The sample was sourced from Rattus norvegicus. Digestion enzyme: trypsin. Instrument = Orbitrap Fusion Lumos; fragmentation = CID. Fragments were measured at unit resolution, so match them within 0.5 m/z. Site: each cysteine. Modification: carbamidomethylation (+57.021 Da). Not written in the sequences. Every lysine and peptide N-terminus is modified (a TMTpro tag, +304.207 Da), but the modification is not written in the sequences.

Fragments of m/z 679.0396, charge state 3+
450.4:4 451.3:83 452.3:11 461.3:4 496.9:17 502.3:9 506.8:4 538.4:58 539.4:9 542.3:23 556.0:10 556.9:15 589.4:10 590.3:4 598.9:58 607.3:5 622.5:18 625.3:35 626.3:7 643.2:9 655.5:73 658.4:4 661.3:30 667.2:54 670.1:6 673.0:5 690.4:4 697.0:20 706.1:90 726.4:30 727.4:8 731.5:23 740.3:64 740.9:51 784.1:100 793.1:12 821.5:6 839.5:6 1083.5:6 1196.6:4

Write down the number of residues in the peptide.
Peptide length = 13 residues.

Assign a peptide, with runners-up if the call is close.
{"FAEEACALLTSSK": 0.99}

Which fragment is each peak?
{"451.3": "y1", "506.8": "b6(2+)", "538.4": "y2", "539.4": "y2 13C", "542.3": "b7(2+)", "598.9": "b8(2+)", "607.3": "y3-18", "625.3": "y3", "626.3": "y3 13C", "655.5": "b9(2+)", "673.0": "precursor-18(3+)", "697.0": "b10-18(2+)", "706.1": "b10(2+)", "726.4": "y4", "727.4": "y4 13C", "740.3": "b11-18(2+)", "793.1": "b12(2+)", "821.5": "y5-18", "839.5": "y5", "1083.5": "b7", "1196.6": "b8"}

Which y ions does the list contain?
y1, y2, y3, y4 and y5.